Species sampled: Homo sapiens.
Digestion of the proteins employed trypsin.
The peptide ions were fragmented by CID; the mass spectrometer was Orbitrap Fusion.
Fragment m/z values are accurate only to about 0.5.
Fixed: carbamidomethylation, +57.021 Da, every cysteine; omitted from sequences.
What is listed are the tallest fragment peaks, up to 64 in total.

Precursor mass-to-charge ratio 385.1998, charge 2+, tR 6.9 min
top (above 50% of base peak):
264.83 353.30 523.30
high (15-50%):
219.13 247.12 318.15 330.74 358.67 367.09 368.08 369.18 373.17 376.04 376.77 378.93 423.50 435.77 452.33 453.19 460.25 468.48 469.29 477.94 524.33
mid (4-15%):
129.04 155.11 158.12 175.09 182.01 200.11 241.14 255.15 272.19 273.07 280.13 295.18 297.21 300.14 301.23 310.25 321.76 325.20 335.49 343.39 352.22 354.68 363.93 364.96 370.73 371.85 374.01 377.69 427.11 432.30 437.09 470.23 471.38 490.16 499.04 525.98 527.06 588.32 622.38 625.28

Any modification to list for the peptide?
Yes, it bears oxidation on M1.

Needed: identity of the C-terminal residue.
Y, that is, tyrosine.

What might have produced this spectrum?
  M(ox)VAAAKY | 98%

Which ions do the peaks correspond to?
182.01 is y1, 219.13 is a2, 247.12 is b2, 300.14 is b3-H2O, 310.25 is y2, 318.15 is b3, 432.30 is a5, 452.33 is y4, 460.25 is b5, 523.30 is y5, 524.33 is y5 M+1, 588.32 is b6, 622.38 is y6

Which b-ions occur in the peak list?
b2, b3, b5 and b6.

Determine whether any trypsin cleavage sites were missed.
1, C-terminal to K6.

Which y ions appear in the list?
y1, y2, y4, y5 and y6.

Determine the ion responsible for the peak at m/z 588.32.
That peak, m/z 588.32, is b6: the first 6 residues (MVAAAK), charge 1+.